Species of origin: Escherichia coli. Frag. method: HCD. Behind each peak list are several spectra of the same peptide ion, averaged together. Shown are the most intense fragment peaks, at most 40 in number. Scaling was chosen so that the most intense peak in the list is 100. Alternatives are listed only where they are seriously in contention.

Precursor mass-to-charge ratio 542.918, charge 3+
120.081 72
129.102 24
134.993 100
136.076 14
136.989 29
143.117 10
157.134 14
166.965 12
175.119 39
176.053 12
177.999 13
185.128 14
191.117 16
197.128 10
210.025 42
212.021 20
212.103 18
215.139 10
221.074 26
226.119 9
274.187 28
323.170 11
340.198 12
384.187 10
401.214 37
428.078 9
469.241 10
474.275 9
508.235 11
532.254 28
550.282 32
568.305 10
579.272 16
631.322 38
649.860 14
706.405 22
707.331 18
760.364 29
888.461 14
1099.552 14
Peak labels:
  175.12 y_1
  707.33 y_6
  579.27 y_5
  508.24 y_4
Best match: SGTGAVTQSMQAAMMR, 90%
Formula: C63H111N21O23S3; Monoisotopic mass: 1625.7324 Da; Cleavages seen: 4 of 15; Organism: Escherichia coli; Order not fixed by the main ion series: S1-M10, A13-M15